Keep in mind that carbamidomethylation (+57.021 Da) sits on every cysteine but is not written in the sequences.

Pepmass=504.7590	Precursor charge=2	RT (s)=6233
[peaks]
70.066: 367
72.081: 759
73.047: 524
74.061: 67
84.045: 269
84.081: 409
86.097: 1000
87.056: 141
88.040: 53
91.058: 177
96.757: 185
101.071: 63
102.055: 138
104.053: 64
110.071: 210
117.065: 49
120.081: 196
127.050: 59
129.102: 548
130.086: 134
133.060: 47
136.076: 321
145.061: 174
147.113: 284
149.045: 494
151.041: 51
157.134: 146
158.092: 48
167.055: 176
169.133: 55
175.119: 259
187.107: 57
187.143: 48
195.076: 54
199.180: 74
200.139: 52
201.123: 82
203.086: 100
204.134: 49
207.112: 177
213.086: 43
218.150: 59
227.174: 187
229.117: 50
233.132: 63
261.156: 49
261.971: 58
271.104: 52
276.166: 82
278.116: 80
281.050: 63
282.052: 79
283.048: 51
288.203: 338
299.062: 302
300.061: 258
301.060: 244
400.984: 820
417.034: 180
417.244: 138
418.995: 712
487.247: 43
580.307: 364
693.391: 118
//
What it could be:
1) SGGNIYELR, 99%
Mods: none | Precursor mass error: -0.2 ppm | Backbone bonds with an ion: 6 of 8 | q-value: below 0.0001 | Residues the ladder does not order: S1-G2, G3-N4
Peak labels: y1 175.119, y2 288.203, y3 417.244, y4 580.307, y5 693.391, b2 145.061, y1-NH3 158.092, b2-H2O 127.050, a2 117.065, immonium E-H2O 84.045, immonium L/I 86.097, immonium N 87.056, immonium E 102.055, immonium Y 136.076

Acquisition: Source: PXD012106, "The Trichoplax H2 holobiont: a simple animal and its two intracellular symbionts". Source species: Trichoplax sp. H2. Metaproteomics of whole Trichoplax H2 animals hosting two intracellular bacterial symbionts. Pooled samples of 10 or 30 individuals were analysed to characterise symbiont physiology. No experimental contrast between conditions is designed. FASP digestion of pooled Trichoplax (10 or 30 animals), 0.8-3 ug peptide, nanoLC 75 cm C18 column with 460 min gradient, Q Exactive Plus. Sample details: material: whole animals. Peptides were produced with trypsin as the protease. The technique used to fragment the peptides was HCD.